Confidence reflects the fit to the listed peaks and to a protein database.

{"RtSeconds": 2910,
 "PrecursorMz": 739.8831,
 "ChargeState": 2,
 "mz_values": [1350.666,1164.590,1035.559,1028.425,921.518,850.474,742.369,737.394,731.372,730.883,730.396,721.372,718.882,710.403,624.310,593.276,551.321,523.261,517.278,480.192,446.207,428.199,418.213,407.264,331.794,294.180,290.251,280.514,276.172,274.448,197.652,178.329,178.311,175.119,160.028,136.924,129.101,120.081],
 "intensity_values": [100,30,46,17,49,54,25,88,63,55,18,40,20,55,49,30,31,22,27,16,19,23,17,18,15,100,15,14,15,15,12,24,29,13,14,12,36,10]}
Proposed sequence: KGEENAILTSFNR 99%
Modified residues: none | Molecular formula: C63H103N19O22 | Monoisotopic mass: 1477.7525 Da | Precursor mass error: -0.6 ppm | Intensity explained: 49% | Bonds covered: 9 of 12 | Neutral mass: 1477.752 Da | Residues whose order the peaks leave open: G2-E3, S10-N12
Peak identities: y1 175.12 | y4 523.26 | y5 624.31 | y6 737.39 | y7 850.47 | y8 921.52 | y9 1035.56 | y10 1164.59 | y12 1350.67 | b7 742.37 | prec-18(2+) 730.88 | prec-17(2+) 731.37 | imm. F 120.08

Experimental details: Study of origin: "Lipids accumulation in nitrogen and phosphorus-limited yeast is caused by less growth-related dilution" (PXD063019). Species in the dataset: Yarrowia lipolytica and Rhodotorula toruloides. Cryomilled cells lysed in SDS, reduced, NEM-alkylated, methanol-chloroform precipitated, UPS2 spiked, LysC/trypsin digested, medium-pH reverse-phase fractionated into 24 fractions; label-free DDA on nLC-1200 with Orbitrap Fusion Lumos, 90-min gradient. Conditions of this sample: strain: IFO0880; material: cells; method: label-free data-dependent acquisition, Orbitrap Fusion Lumos. Enzyme: trypsin. Note that fragmentation was by HCD.